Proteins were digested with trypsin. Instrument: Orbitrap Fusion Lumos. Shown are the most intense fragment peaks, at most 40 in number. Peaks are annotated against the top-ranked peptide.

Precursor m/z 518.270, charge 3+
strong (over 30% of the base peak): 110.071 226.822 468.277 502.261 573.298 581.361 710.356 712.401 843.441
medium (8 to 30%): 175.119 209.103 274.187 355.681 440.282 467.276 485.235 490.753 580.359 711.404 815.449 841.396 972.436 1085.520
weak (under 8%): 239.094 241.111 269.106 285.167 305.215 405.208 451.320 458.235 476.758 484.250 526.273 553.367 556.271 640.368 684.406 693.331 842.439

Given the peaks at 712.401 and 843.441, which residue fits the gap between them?
The residue mass of methionine (M) is 131.040, which matches the gap of 131.040.

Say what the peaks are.
imm. H = 110.071, y1 = 175.119, int HA = 209.103, int MH-CO = 241.111, int MH = 269.106, whole tag = 305.215, y6^2 = 355.681, y3 = 405.208, a1 = 440.282, b1 = 468.277, y4-H2O = 484.250, y4-NH3 = 485.235, b5^2 = 490.753, y4 = 502.261, b6^2 = 526.273, a2 = 553.367, y5-NH3 = 556.271, y5 = 573.298, b2 = 581.361, a3 = 684.406, y6-NH3 = 693.331, y6 = 710.356, b3 = 712.401, a4 = 815.449, y7 = 841.396, b4 = 843.441, y8 = 972.436, y9 = 1085.520

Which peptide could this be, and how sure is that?
[+304.2071]-YIMMHAPTER
Assignment confidence: 0.99

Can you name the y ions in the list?
y1, y3, y4, y5, y6, y7, y8 and y9.

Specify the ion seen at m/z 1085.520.
mz=1085.520; ion=y9; description=the last 9 residues (IMMHAPTER), charge 1+